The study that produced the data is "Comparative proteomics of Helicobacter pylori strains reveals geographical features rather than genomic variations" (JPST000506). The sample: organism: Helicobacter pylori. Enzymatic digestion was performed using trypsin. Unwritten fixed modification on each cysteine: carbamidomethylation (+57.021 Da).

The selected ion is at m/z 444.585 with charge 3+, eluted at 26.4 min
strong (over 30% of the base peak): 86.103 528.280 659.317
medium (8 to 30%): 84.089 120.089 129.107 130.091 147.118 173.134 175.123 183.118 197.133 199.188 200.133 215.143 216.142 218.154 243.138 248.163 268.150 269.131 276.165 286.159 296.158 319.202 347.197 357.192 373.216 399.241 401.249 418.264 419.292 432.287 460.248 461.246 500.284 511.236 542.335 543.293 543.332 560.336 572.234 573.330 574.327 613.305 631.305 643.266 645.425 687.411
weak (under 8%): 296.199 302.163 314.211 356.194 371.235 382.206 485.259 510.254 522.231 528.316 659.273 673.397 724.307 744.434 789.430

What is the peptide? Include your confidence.
ERLEMIQLATK
Confidence: 99%

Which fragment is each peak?
147.118 y1+ +K, 248.163 y2+ +T, 319.202 y3+ +A, 432.287 y4+ +L, 560.336 y5+ +Q, 286.159 b2+ +ER, 399.241 b3+ +L, 528.280 b4+ +E, 659.317 b5+ +M, 129.107 y1-H2O+, 130.091 y1-NH3+, 302.163 y3-NH3+, 542.335 y5-H2O+, 543.332 y5-NH3+, 268.150 b2-H2O+, 269.131 b2-NH3+, 382.206 b3-NH3+, 510.254 b4-H2O+, 511.236 b4-NH3+, 371.235 a3+, 500.284 a4+

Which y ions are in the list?
y1, y2, y3, y4 and y5.

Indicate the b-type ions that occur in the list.
b2, b3, b4 and b5.